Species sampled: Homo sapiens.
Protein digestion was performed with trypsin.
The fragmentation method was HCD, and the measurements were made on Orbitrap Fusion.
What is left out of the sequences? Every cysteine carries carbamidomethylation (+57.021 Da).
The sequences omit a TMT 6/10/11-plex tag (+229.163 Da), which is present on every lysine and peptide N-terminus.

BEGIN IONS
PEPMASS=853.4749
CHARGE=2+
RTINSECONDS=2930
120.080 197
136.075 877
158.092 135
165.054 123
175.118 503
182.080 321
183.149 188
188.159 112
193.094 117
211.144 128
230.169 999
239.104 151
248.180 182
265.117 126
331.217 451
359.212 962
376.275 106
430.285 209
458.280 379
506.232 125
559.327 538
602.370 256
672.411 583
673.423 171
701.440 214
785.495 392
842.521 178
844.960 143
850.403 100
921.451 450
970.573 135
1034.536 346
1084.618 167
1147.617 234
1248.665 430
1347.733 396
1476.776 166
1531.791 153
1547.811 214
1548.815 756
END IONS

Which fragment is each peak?
230.169 whole tag, 359.212 b1, 672.411 b4, 559.327 b3, 175.118 y1, 331.217 a1, 921.451 y8, 1248.665 y11, 1347.733 y12, 785.495 b5, 458.280 b2, 1034.536 y9, 1147.617 y10, 430.285 a2, 120.080 Imm-F, 842.521 b6, 1084.618 b8, 844.960 p-NH3++, 158.092 y1-NH3, 970.573 b7, 506.232 y4-NH3

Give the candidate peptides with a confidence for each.
EVTLLGQNVNSFR
P(correct): 0.99
Alternative assignments: n/a